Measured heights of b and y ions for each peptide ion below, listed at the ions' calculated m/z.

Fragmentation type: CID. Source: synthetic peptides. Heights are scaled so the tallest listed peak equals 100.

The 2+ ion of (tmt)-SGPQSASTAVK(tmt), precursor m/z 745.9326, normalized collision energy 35
317.2022 29 b1
374.2237 17 b2
376.2757 100 y1
403.2527 3 y6^2
446.7687 9 y7^2
471.2765 4 b3
475.3441 50 y2
546.3813 47 y3
559.3243 9 y9^2
587.8351 7 y10^2
599.3350 30 b4
647.4290 38 y4
686.3671 42 b5
734.4610 77 y5
757.4042 23 b6
805.4981 44 y6
844.4362 30 b7
892.5301 59 y7
945.4839 34 b8
1016.5210 44 b9
1020.5887 4 y8
1115.5895 99 b10
1117.6415 44 y9
1174.6630 45 y10

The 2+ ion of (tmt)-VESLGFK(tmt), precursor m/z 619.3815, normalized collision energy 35
329.2386 53 b1
376.2757 51 y1
458.2812 100 b2
523.3442 27 y2
545.3132 41 b3
580.3656 94 y3
658.3973 43 b4
693.4497 20 y4
715.4188 22 b5
780.4817 64 y5
862.4872 22 b6
909.5243 44 y6

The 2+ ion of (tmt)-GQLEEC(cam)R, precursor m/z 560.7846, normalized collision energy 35
175.1190 5 y1
287.1917 4 b1
335.1496 72 y2
415.2502 13 b2
464.1922 23 y3
528.3343 23 b3
593.2348 4 y4
657.3769 57 b4
706.3188 7 y5
786.4195 100 b5
834.3774 3 y6
946.4501 12 b6

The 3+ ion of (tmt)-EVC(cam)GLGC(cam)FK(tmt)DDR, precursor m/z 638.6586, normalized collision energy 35
290.1459 20 y2
359.2128 4 b1
458.2812 3 b2
563.7793 2 y7^2
618.3119 5 b3
620.3213 2 y8^2
648.8320 1 y9^2
675.3333 5 b4
728.8474 2 y10^2
755.4016 6 b9^2
778.3816 7 y11^2
788.4174 4 b5
812.9150 100 b10^2
845.4388 2 b6
870.4285 50 b11^2
1005.4695 1 b7

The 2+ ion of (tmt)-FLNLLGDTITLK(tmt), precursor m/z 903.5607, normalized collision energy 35
376.2757 38 y1
377.2386 31 b1
488.7975 2 y7^2
489.3598 25 y2
490.3227 23 b2
590.4075 47 y3
604.3656 59 b3
658.9030 5 y10^2
703.4915 17 y4
715.4450 1 y11^2
717.4497 75 b4
804.5392 100 y5
830.5338 69 b5
887.5552 18 b6
919.5662 13 y6
976.5876 95 y7
1002.5822 89 b7
1089.6716 53 y8
1103.6299 17 b8
1202.7557 21 y9
1216.7139 14 b9
1316.7987 27 y10
1317.7616 21 b10
1429.8827 14 y11
1430.8456 18 b11

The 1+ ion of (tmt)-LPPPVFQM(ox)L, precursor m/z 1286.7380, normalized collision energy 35
733.4810 2 b5
750.3855 4 y6
847.4382 4 y7
880.5494 59 b6
944.4910 100 y8
1008.6080 3 b7
1155.6433 4 b8

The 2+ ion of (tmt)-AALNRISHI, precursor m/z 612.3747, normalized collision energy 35
269.1608 6 y2
301.2073 10 b1
356.1928 7 y3
372.2444 8 b2
378.2399 9 b5^2
426.7561 2 y7^2
434.7820 3 b6^2
462.2747 1 y8^2
469.2769 6 y4
478.2979 9 b7^2
485.3285 7 b3
546.8274 100 b8^2
599.3714 4 b4
625.3780 5 y5
739.4210 9 y6
755.4725 5 b5
852.5050 12 y7
868.5566 4 b6
923.5421 14 y8
955.5886 6 b7

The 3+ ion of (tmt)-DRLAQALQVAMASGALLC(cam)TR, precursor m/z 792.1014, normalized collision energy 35
345.1971 2 b1
407.2426 2 b5^2
436.1973 6 y3
442.7612 2 b6^2
499.3032 10 b7^2
549.2814 19 y4
563.3325 70 b8^2
612.8668 54 b9^2
648.3853 100 b10^2
662.3654 9 y5
713.9055 26 b11^2
733.4025 8 y6
749.4241 26 b12^2
792.9401 2 b13^2
813.4780 3 b5
821.4508 10 b14^2
856.9694 14 b15^2
877.4560 37 y8
880.9609 1 y17^2
884.5151 3 b6
913.5114 20 b16^2
948.4931 33 y9
970.0535 11 b17^2
997.5992 8 b7
1015.5535 4 y19^2
1050.0687 4 b18^2
1079.5336 25 y10
1100.5927 3 b19^2
1125.6577 7 b8
1150.5707 23 y11
1224.7262 3 b9
1249.6392 7 y12
1295.7633 3 b10
1377.6978 2 y13
1426.8038 2 b11

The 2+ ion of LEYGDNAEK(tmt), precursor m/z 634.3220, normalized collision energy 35
243.1339 5 b2
376.2757 31 y1
406.1973 4 b3
463.2187 3 b4
505.3183 45 y2
513.2587 100 y7^2
576.3555 18 y3
577.7800 5 y8^2
578.2457 8 b5
690.3984 13 y4
692.2886 8 b6
763.3257 12 b7
805.4253 7 y5
862.4468 17 y6
892.3683 8 b8
1025.5101 11 y7

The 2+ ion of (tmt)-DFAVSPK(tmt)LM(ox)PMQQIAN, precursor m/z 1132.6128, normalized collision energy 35
345.1971 9 b1
492.2656 9 b2
563.3027 21 b3
658.9026 5 b8^2
662.3711 40 b4
704.3396 1 y6
732.4203 11 b9^2
749.4031 32 b5
780.9467 2 b10^2
801.3923 13 y7
846.4559 9 b6
886.9836 2 y14^2
910.4962 21 b12^2
948.4277 4 y8
960.5179 6 y15^2
974.5255 59 b13^2
1031.0675 84 b14^2
1061.5118 2 y9
1066.5861 100 b15^2
1203.7137 9 b7
1316.7979 23 b8
1418.7697 1 y10
1463.8333 30 b9
1515.8225 15 y11
1602.8545 12 y12
1691.9265 4 b11
1701.9230 2 y13
1819.9851 2 b12
1920.0284 5 y15

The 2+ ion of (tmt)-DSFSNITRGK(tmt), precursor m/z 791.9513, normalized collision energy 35
345.1971 7 b1
376.2757 3 y1
432.2292 3 b2
433.2972 7 y2
502.8062 3 y7^2
575.8063 3 b8^2
579.2976 2 b3
589.3983 2 y3
604.3171 3 b9^2
619.8564 100 y9^2
666.3297 3 b4
690.4460 4 y4
780.3726 4 b5
803.5300 2 y5
893.4566 3 b6
917.5730 2 y6
994.5043 2 b7
1004.6050 4 y7
1150.6053 3 b8
1151.6735 4 y8
1207.6268 2 b9
1238.7054 8 y9

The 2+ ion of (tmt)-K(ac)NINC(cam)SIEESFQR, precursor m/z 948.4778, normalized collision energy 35
303.1775 3 y2
398.1852 1 y6^2
400.2757 56 b1
450.2459 8 y3
498.2433 1 y8^2
514.3187 70 b2
537.2780 100 y4
551.2999 2 b7^2
578.2586 1 y9^2
615.8211 3 b8^2
627.4027 54 b3
635.2800 2 y10^2
666.3206 79 y5
680.3424 4 b9^2
723.8585 4 b10^2
741.4457 54 b4
748.8436 2 y12^2
795.3632 40 y6
797.3926 4 b11^2
861.4219 4 b12^2
901.4763 30 b5
908.4472 23 y7
988.5084 34 b6
995.4792 35 y8
1101.5924 51 b7
1155.5099 51 y9
1230.6350 79 b8
1269.5529 80 y10
1359.6776 71 b9
1382.6368 29 y11
1446.7096 15 b10
1496.6798 78 y12
1593.7781 9 b11
1721.8365 29 b12

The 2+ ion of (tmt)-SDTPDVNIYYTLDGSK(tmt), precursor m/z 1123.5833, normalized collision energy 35
317.2022 1 b1
376.2757 9 y1
432.2292 52 b2
463.3078 4 y2
520.3292 100 y3
533.2769 24 b3
635.3562 15 y4
701.8744 5 y10^2
745.3566 91 b5
748.4402 12 y5
844.4250 20 b6
849.4879 28 y6
958.4679 35 b7
1012.5513 35 y7
1071.5520 34 b8
1175.6146 47 y8
1234.6154 27 b9
1288.6986 15 y9
1397.6786 17 b10
1402.7416 27 y10
1498.7263 6 b11
1501.8099 57 y11
1611.8104 5 b12
1616.8369 4 y12
1713.8896 30 y13
1726.8373 63 b13
1783.8588 2 b14
1814.9374 26 y14
1870.8907 3 b15
1929.9644 3 y15